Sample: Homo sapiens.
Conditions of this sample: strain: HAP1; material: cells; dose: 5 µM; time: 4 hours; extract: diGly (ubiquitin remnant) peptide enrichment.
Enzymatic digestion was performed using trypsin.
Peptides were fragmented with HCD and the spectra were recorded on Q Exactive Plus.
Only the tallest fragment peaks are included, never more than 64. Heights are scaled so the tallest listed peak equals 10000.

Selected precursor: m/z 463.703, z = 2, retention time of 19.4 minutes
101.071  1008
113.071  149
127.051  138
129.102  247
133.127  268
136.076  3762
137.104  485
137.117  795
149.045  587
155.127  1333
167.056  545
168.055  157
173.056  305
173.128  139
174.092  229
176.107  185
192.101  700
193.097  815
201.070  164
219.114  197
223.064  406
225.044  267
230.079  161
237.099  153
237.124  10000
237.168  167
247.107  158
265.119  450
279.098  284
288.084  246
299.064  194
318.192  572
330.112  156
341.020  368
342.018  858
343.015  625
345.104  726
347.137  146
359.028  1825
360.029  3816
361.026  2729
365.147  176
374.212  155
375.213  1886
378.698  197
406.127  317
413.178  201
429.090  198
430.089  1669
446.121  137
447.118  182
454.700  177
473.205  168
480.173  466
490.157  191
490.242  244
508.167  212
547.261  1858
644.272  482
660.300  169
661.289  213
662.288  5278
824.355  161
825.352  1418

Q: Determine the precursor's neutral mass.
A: The calculation (m/z − 1.00728) × 2 returns 925.391 Da.

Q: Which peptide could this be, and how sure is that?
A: TYDGDGYK(+8.01)
Certainty: 99%
Lower-ranked matches: none

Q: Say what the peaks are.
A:
136.076 → immonium Y
137.117 → y1-H2O+
155.127 → y1+
173.056 → int(DG)
230.079 → int(GDG)
237.124 → a2+
247.107 → b2-H2O+
265.119 → b2+
279.098 → int(YD)
288.084 → int(DGD)
318.192 → y2+
345.104 → int(DGDG)
375.213 → y3+
413.178 → y7++
454.700 → precursor-H2O++
490.242 → y4+
547.261 → y5+
644.272 → y6-H2O+
662.288 → y6+
825.352 → y7+

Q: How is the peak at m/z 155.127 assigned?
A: Identity of m/z 155.127: y1+ - the last residue (K), charge 1+.

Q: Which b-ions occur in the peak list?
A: b2.